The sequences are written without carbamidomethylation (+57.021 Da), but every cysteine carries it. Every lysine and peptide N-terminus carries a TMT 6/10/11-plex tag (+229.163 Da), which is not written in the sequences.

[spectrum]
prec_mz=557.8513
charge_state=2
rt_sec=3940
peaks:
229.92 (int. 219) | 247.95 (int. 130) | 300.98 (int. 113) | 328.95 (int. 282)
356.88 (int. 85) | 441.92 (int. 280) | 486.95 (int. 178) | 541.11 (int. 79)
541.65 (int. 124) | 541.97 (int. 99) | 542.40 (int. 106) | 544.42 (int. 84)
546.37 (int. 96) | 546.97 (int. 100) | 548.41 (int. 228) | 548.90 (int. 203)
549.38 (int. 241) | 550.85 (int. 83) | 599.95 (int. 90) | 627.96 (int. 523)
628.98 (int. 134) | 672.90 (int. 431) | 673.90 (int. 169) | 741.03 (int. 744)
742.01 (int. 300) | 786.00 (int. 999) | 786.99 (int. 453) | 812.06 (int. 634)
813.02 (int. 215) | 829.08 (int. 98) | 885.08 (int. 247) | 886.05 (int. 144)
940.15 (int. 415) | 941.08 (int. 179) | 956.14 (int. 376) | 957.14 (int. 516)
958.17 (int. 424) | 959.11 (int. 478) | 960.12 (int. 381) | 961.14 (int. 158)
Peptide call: VLWLAQR, 0.95
Monoisotopic mass: 1113.6862 Da
Precursor mass error: +1.7 ppm
Backbone bonds with an ion: 6 of 6
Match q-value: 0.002
Protein's organism: Homo sapiens
Precursor neutral mass: 1113.688 Da
Order not shown by the fragments: none
Peaks accounted for: 300.98 -> a1, 328.95 -> b1, 356.88 -> y3-NH3, 441.92 -> b2, 486.95 -> y4, 548.41 -> p-H2O(2+), 599.95 -> a3, 627.96 -> b3, 628.98 -> b3 iso1, 672.90 -> y5, 673.90 -> y5 iso1, 741.03 -> b4, 742.01 -> b4 iso1, 786.00 -> y6, 786.99 -> y6 iso1, 812.06 -> b5, 813.02 -> b5 iso1, 940.15 -> b6, 941.08 -> b6 iso1

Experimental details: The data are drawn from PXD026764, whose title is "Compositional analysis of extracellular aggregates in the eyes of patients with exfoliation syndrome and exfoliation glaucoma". organism=Homo sapiens. Conditions of this sample: material: lens capsule; fraction: 40% acetonitrile elution step. Protease for the digest: trypsin. The spectra come from Orbitrap Fusion, and fragmentation was by CID. Fragment masses are of low resolution, good to about 0.5 m/z.